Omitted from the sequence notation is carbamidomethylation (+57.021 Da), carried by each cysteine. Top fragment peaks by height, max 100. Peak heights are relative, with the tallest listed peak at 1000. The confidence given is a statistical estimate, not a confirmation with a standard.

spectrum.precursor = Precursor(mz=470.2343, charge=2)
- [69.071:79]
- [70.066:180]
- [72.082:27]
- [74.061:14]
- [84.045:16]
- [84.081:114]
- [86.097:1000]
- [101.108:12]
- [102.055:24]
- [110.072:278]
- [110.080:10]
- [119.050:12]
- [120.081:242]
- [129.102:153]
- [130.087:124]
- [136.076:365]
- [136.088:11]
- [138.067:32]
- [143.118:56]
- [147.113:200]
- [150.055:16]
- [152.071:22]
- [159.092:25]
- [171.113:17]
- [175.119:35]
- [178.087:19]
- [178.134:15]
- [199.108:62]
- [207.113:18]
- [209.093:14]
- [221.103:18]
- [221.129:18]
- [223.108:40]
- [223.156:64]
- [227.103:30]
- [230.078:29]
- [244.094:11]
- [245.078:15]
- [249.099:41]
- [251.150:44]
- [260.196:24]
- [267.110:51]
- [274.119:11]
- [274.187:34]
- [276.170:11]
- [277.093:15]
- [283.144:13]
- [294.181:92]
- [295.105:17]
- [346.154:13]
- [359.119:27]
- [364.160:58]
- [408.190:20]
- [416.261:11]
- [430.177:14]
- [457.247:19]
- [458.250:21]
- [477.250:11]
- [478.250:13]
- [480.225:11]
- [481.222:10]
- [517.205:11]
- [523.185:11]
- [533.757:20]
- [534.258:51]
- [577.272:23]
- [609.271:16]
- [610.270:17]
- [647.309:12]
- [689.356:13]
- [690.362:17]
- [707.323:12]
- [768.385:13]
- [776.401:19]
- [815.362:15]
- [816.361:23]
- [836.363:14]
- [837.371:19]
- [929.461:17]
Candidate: YSWQDIK
P(correct): 0.90
Modified residues: none
Calculated monoisotopic mass: 938.4498 Da
Precursor error: +4.5 ppm
Intensity explained: 49%
Measured neutral mass: 938.454 Da
Order not shown by the fragments: W3-D5
Assigned peaks:
y1 147.113
y2 260.196
y5 689.356
y6 776.401
y1-H2O 129.102
y1-NH3 130.087
a2 223.108
int(QD) 244.094
int(SW) 274.119
int(SWQD) 517.205
imm(Q-NH3) 84.045
imm(K-NH3) 84.081
imm(L/I) 86.097
imm(K) 101.108
imm(Y) 136.076
imm(W) 159.092

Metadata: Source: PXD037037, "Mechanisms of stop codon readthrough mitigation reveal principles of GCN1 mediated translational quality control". Species in the dataset: Caenorhabditis elegans and Homo sapiens. Digestion protease: trypsin. Tandem mass spectra were obtained on Q Exactive HF by means of HCD fragmentation.